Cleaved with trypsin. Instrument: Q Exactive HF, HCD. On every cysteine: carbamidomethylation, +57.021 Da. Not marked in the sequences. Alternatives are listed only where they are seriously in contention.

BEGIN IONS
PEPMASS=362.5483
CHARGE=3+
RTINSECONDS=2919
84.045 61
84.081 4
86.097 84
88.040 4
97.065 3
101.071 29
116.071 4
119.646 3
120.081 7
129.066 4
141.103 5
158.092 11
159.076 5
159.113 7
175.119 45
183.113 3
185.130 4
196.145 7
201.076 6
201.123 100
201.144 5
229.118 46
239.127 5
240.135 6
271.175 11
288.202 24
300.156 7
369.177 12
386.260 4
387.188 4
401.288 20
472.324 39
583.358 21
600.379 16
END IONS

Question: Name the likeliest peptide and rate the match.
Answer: DLASVQALLR 99%

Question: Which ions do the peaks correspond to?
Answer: 201.123: a2 | 86.097: imm(L/I) | 84.045: imm(Q-NH3) | 229.118: b2 | 175.119: y1 | 472.324: y4 | 101.071: imm(Q) | 288.202: y2 | 583.358: y5-NH3 | 401.288: y3 | 600.379: y5 | 369.177: b4-H2O | 158.092: y1-NH3 | 271.175: y2-NH3 | 300.156: b3 | 201.144: y3++ | 159.076: internal AS | 88.040: a1 | 387.188: b4 | 185.130: internal LA